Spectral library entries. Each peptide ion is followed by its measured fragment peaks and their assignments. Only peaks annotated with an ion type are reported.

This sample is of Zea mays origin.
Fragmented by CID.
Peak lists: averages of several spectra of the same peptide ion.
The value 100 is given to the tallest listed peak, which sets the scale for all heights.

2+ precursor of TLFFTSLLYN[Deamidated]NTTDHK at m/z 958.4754
BEGIN PEAKS
(215.135,28) "b2"
(481.282,28) "a4"
(509.260,27) "b4"
(601.287,18) "y5"
(610.310,26) "b5"
(679.332,49) "b6-H2O"
(698.294,19) "y6-NH3"
(715.331,19) "y6"
(768.860,18) "y13-H2O^2+"
(810.426,19) "b7"
(830.354,59) "y7"
(851.395,32) "y14^2+"
(923.510,29) "b8"
(993.422,100) "y8"
(994.411,37) "y8 isotope"
(1106.506,26) "y9"
(1107.504,36) "y9 isotope"
(1306.635,34) "y11"
END PEAKS
Conf.: probable, 90%
Lower-ranked matches: TLFFTSLLYNN[Deamidated]TTDHK: outside chance, 5%